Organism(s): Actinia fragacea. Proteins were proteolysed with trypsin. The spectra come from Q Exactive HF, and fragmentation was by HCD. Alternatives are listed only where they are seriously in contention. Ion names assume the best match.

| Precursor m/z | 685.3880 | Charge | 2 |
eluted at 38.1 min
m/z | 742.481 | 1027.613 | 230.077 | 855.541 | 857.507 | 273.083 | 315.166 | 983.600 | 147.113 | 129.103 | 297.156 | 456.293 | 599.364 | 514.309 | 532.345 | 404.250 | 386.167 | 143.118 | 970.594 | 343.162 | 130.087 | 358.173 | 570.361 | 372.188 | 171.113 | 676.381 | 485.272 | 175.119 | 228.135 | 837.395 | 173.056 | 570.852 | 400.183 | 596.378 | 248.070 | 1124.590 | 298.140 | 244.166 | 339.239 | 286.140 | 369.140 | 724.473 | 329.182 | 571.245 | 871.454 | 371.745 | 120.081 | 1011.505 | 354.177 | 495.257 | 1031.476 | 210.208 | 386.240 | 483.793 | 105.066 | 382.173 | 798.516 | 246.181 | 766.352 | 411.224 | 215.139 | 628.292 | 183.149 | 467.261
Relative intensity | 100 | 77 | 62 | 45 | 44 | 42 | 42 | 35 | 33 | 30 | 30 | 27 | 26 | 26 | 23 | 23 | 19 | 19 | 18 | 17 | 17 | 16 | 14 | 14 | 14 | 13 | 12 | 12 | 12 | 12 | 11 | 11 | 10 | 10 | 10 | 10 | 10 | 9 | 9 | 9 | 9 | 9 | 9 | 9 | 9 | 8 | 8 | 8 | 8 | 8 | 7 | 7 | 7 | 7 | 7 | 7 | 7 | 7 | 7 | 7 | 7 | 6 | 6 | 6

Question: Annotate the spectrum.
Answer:
- y1 +K, 147.113
- y2 +V, 246.181
- y4 +GT, 404.250
- y5 +K, 532.345
- y7 +PI, 742.481
- y7++, 371.745
- y8 +D, 857.507
- y9 +L, 970.594
- y10 +G, 1027.613
- y10++, 514.309
- y11++ +L, 570.852
- y12++ +G, 599.364
- b2 +GD, 173.056
- b3 +G, 230.077
- b4 +L, 343.162
- b5 +G, 400.183
- b7 +LD, 628.292
- b12, 1124.590
- y1-H2O, 129.103
- y1-NH3, 130.087
- y4-H2O, 386.240
- y7-H2O, 724.473
- b5-H2O, 382.173
- b6-H2O, 495.257
- a4, 315.166
- a5, 372.188
- precursor-H2O++, 676.381
- int GL-CO, 143.118
- int GL, 171.113
- int GLG, 228.135
- int DGL, 286.140
- int PIK, 339.239
- int PIKGTV, 596.378

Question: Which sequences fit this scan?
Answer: GDGLGLDPIKGTVK
P(correct): 99%

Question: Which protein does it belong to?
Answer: Uncharacterized protein LOC116306272 (LOC116306272, A0A6P8IXM4, Actinia tenebrosa), residues 99 to 112.